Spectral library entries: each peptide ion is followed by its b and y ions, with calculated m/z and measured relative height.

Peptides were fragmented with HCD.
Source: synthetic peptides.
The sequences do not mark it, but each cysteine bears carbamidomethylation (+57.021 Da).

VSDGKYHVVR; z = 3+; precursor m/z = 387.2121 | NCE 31
175.119; 49 [y1] / 187.108; 11 [b2] / 255.661; 9 [y4++] / 274.187; 19 [y2] / 337.193; 14 [y5++] / 373.256; 32 [y3]
401.240; 14 [y6++] / 429.751; 90 [y7++] / 487.264; 45 [y8++] / 510.315; 72 [y4] / 530.780; 100 [y9++] / 673.378; 88 [y5]
787.373; 4 [b7] / 801.473; 3 [y6] / 858.494; 10 [y7] / 886.442; 3 [b8]

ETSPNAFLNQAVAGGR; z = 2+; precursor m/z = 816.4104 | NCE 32
175.119; 5 [y1] / 231.098; 3 [b2] / 232.140; 6 [y2] / 289.162; 31 [y3] / 318.130; 2 [b3] / 360.199; 62 [y4]
459.267; 26 [y5] / 516.783; 1 [y10++] / 529.225; 1 [b5] / 530.305; 36 [y6] / 600.262; 5 [b6] / 657.849; 51 [y13++]
658.363; 56 [y7] / 701.365; 8 [y14++] / 747.331; 3 [b7] / 772.406; 94 [y8] / 885.490; 100 [y9] / 1032.558; 94 [y10]
1103.596; 46 [y11] / 1217.639; 22 [y12] / 1314.691; 30 [y13] / 1401.723; 6 [y14]

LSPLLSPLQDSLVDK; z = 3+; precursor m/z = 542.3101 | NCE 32
147.113; 33 [y1] / 201.123; 100 [b2] / 262.140; 49 [y2] / 298.176; 18 [b3] / 361.208; 26 [y3] / 402.709; 10 [y7++]
411.260; 13 [b4] / 459.251; 5 [y8++] / 474.292; 13 [y4] / 507.777; 5 [y9++] / 561.324; 41 [y5] / 676.351; 92 [y6]
712.903; 21 [y13++] / 756.419; 5 [y14++] / 804.410; 64 [y7] / 917.494; 28 [y8] / 1014.547; 10 [y9] / 1101.579; 10 [y10]
1214.663; 13 [y11]

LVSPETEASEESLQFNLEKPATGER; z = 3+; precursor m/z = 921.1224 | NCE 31
175.119; 13 [y1] / 213.160; 33 [b2] / 300.192; 11 [b3] / 304.162; 1 [y2] / 361.183; 8 [y3] / 379.711; 3 [y7++]
462.231; 7 [y4] / 533.268; 5 [y5] / 557.796; 4 [y10++] / 630.321; 100 [y6] / 631.330; 30 [y11++] / 695.360; 5 [y12++]
751.902; 5 [y13++] / 756.377; 1 [b7] / 758.416; 28 [y7] / 795.418; 8 [y14++] / 859.939; 10 [y15++] / 887.458; 22 [y8]
924.460; 9 [y16++] / 967.976; 25 [y17++] / 1000.542; 13 [y9] / 1003.495; 25 [y18++] / 1066.523; 2 [b19++] / 1068.016; 13 [y19++]
1114.585; 20 [y10] / 1118.540; 23 [y20++] / 1183.061; 10 [y21++] / 1231.588; 14 [y22++] / 1261.654; 22 [y11] / 1275.104; 9 [y23++]
1389.712; 13 [y12] / 1502.796; 3 [y13] / 1589.828; 5 [y14] / 1718.871; 2 [y15] / 1934.945; 1 [y17]

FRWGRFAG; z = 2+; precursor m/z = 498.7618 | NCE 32
147.076; 11 [y2] / 304.177; 17 [b2] / 352.193; 26 [b5++] / 425.228; 12 [y7++] / 425.727; 11 [b6++] / 450.246; 2 [y4]
461.246; 9 [b7++] / 490.256; 22 [b3] / 507.267; 25 [y5] / 547.278; 5 [b4] / 693.347; 100 [y6]

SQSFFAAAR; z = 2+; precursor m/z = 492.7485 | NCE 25
175.119; 3 [y1] / 216.098; 76 [b2] / 246.156; 4 [y2] / 303.130; 13 [b3] / 317.193; 8 [y3] / 388.230; 19 [y4]
449.233; 2 [y8++] / 450.198; 1 [b4] / 535.299; 34 [y5] / 682.367; 26 [y6] / 769.399; 100 [y7]

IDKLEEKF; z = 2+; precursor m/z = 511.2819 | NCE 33
166.086; 42 [y1] / 229.118; 28 [b2] / 294.181; 43 [y2] / 357.213; 21 [b3] / 397.226; 47 [y6++] / 423.224; 26 [y3]
428.742; 9 [b7++] / 454.740; 53 [y7++] / 470.297; 29 [b4] / 552.266; 30 [y4] / 599.340; 17 [b5] / 665.350; 55 [y5]
728.383; 21 [b6] / 793.445; 57 [y6] / 856.477; 10 [b7] / 908.472; 100 [y7]

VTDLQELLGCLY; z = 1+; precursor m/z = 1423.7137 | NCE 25
429.234; 9 [b4] / 557.293; 18 [b5] / 625.301; 7 [y5] / 686.336; 49 [b6] / 738.385; 29 [y6] / 799.420; 100 [b7]
912.504; 100 [b8] / 969.525; 38 [b9] / 995.487; 10 [y8] / 1129.556; 57 [b10] / 1242.640; 26 [b11]

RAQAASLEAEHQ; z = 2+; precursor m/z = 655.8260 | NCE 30
147.076; 18 [y1] / 284.135; 79 [y2] / 349.701; 2 [b7++] / 356.204; 2 [b3] / 413.178; 9 [y3] / 414.222; 10 [b8++]
427.241; 2 [b4] / 449.741; 7 [b9++] / 484.215; 14 [y4] / 498.278; 6 [b5] / 514.262; 2 [b10++] / 582.791; 92 [b11++]
585.310; 5 [b6] / 613.258; 4 [y5] / 698.394; 9 [b7] / 726.342; 2 [y6] / 813.374; 2 [y7] / 827.437; 27 [b8]
884.411; 1 [y8] / 898.474; 19 [b9] / 1027.517; 100 [b10] / 1154.544; 1 [y11] / 1164.576; 8 [b11]

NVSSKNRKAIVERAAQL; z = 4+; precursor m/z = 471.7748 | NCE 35
132.102; 100 [y1] / 214.119; 62 [b2] / 301.151; 9 [b3] / 393.714; 3 [b7++] / 450.269; 1 [y8++] / 456.941; 1 [y12+++]
457.762; 6 [b8++] / 494.955; 13 [b13+++] / 518.634; 9 [b14+++] / 528.650; 4 [y14+++] / 542.313; 69 [b15+++] / 549.823; 8 [b10++]
557.660; 34 [y15+++] / 558.336; 21 [y5] / 584.999; 74 [b16+++] / 590.683; 6 [y16+++] / 627.886; 5 [y11++] / 663.878; 3 [b12++]
684.907; 12 [y12++] / 687.378; 12 [y6] / 748.955; 9 [y13++] / 786.447; 13 [y7] / 792.471; 6 [y14++] / 812.966; 12 [b15++]
885.521; 4 [y16++] / 899.531; 4 [y8]

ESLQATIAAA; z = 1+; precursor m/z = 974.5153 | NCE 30
217.082; 30 [b2] / 330.166; 43 [b3] / 458.225; 76 [b4] / 529.262; 100 [b5] / 630.309; 92 [b6] / 743.393; 49 [b7]
814.430; 32 [b8]

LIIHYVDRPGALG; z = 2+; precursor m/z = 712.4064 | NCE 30
227.175; 36 [b2] / 340.259; 3 [b3] / 414.235; 9 [y5] / 477.318; 19 [b4] / 542.780; 100 [y10++] / 570.336; 13 [y6]
599.322; 42 [y11++] / 618.348; 5 [b11++] / 640.382; 9 [b5] / 655.864; 5 [y12++] / 674.890; 6 [b12++] / 685.363; 15 [y7]
739.450; 3 [b6] / 784.431; 47 [y8] / 854.477; 2 [b7] / 947.495; 88 [y9] / 1010.578; 4 [b8] / 1084.553; 38 [y10]
1197.637; 15 [y11]